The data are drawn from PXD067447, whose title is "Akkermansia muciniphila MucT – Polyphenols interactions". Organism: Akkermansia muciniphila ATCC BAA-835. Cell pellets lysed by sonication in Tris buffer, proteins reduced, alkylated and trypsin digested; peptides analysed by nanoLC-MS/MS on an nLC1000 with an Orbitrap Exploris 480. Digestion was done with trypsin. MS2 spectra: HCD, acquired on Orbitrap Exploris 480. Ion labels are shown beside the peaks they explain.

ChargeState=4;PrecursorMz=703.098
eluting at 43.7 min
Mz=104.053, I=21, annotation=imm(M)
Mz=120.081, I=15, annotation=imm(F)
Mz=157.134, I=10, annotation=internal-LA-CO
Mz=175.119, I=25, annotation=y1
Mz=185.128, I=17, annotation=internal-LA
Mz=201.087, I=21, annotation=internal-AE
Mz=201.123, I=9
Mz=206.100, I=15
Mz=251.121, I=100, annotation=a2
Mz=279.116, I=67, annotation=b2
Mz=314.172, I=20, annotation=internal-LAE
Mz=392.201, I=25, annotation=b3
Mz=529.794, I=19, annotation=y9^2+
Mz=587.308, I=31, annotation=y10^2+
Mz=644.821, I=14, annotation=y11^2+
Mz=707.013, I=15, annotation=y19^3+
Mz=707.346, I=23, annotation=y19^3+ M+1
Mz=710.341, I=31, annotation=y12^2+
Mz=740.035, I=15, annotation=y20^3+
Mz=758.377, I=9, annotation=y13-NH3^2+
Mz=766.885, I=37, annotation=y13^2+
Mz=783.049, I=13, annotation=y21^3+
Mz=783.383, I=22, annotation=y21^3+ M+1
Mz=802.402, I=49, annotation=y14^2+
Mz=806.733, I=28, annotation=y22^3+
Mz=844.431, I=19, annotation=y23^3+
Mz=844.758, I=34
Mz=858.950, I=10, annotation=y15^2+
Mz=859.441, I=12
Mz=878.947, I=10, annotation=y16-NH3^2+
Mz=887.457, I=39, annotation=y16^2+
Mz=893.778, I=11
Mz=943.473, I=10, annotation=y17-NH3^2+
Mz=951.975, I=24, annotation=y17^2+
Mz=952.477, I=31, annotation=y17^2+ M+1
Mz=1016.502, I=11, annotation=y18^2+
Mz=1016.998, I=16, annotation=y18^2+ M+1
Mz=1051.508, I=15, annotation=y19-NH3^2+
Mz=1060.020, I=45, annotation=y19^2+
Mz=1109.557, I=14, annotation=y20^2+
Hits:
1. MFLAEVSEEGLALMDDQTAREAARR (0.99)
Modified residues: none
Formula: C117H193N35O41S2
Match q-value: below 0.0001
Protein match: Uncharacterized protein (Amuc_1129, B2UR70)
Organism: Akkermansia muciniphila
Measured neutral mass: 2808.363 Da